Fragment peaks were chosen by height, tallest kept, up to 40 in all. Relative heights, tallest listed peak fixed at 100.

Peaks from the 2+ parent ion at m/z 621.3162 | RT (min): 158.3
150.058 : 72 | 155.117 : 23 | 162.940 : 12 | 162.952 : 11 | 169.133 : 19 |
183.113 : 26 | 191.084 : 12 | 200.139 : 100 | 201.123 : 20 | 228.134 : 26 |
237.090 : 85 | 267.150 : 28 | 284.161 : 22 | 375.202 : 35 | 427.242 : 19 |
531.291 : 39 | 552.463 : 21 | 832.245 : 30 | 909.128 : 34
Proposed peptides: {"NIFFSPVSISM": "more likely than not, 80%", "anything else": "less likely, 20%"}
Ion assignments: y1 (150.058); y2 (237.090); b2 (228.134); b3 (375.202); a2 (200.139); internal-SI-H2O (183.113); internal-SI (201.123); internal-SPV (284.161)

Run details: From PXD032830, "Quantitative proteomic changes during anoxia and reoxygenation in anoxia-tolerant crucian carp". The sample: organism: Carassius carassius. Digestion was done with trypsin. MS/MS acquired on Q Exactive.